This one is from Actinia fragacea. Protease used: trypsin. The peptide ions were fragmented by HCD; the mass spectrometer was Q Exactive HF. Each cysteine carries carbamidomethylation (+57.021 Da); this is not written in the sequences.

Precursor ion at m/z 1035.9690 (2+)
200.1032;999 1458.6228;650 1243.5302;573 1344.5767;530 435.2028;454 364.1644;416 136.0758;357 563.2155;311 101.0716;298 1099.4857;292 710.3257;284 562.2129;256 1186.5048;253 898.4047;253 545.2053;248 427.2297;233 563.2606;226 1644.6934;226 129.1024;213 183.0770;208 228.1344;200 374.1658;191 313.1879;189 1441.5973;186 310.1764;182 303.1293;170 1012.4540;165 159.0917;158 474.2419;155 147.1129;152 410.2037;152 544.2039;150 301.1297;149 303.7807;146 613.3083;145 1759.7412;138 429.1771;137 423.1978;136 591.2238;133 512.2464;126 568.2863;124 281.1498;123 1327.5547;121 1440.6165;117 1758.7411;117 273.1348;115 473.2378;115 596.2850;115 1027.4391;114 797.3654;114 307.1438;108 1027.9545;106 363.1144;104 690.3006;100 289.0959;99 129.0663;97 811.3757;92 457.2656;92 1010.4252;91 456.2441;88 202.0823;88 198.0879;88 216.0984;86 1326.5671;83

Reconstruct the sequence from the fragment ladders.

The precursor is at m/z 1035.9690, its charge is 2+, and its neutral mass is 2069.923 Da.

Start at 19.018 (water plus a proton) and follow the y series from the C-terminus:
y1 147.1129: +128.0951 = K
y2 307.1438: +160.0309 = C(+57.02)
y3 364.1644: +57.0206 = G
y4 435.2028: +71.0384 = A
y5 563.2606: +128.0578 = Q
y6 710.3257: +147.0651 = F
y7 797.3654: +87.0397 = S
y8 898.4047: +101.0393 = T
y9 1012.4540: +114.0493 = N
y10 1099.4857: +87.0317 = S
y11 1186.5048: +87.0191 = S
y12 1243.5302: +57.0254 = G
y13 1344.5767: +101.0465 = T
y14 1458.6228: +114.0461 = N
y15 1644.6934: +186.0706 = W
y16 1758.7411: +114.0477 = N
Remainder from the last y ion to MH+: 312.19 = tentatively R + R

Take a proton (1.007) as the start and read the b series from the N-terminus:
b2 200.1032: +199.0959 = possibly A + Q (order not shown)
b3 313.1879: +113.0847 = L/I
b4 427.2297: +114.0418 = N
b5 613.3083: +186.0786 = W

Putting the steps together: {199.0959}LNWNTGSSNTSFQAGCK. This is not a full sequence. L stands for leucine or isoleucine, which have the same mass.

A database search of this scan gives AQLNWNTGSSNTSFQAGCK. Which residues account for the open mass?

AQ accounts for the 199.0959 gap (calc. 199.096).
Calculated mass 2069.923 Da; observed 2069.923 Da.

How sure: near certain
Peak identities:
| m/z | ion |
|---|---|
| 101.0716 | immonium Q |
| 129.0663 | internal-AG |
| 129.1024 | y1-H2O+ |
| 147.1129 | y1+ |
| 159.0917 | immonium W |
| 183.0770 | b2-NH3+ |
| 198.0879 | internal-NT-H2O |
| 200.1032 | b2+ |
| 202.0823 | internal-SN |
| 216.0984 | internal-NT |
| 228.1344 | internal-LN |
| 273.1348 | internal-NW-CO |
| 289.0959 | internal-AGC |
| 301.1297 | internal-NW |
| 303.1293 | internal-SNT |
| 307.1438 | y2+ |
| 313.1879 | b3+ |
| 364.1644 | y3+ |
| 410.2037 | b4-NH3+ |
| 427.2297 | b4+ |
| 435.2028 | y4+ |
| 563.2606 | y5+ |
| 596.2850 | b5-NH3+ |
| 613.3083 | b5+ |
| 710.3257 | y6+ |
| 797.3654 | y7+ |
| 811.3757 | b7-NH3+ |
| 898.4047 | y8+ |
| 1012.4540 | y9+ |
| 1027.4391 | precursor-NH3++ |
| 1099.4857 | y10+ |
| 1186.5048 | y11+ |
| 1243.5302 | y12+ |
| 1326.5671 | y13-H2O+ |
| 1327.5547 | y13-NH3+ |
| 1344.5767 | y13+ |
| 1440.6165 | y14-H2O+ |
| 1441.5973 | y14-NH3+ |
| 1458.6228 | y14+ |
| 1644.6934 | y15+ |
| 1758.7411 | y16+ |
| 1759.7412 | y16+ 13C |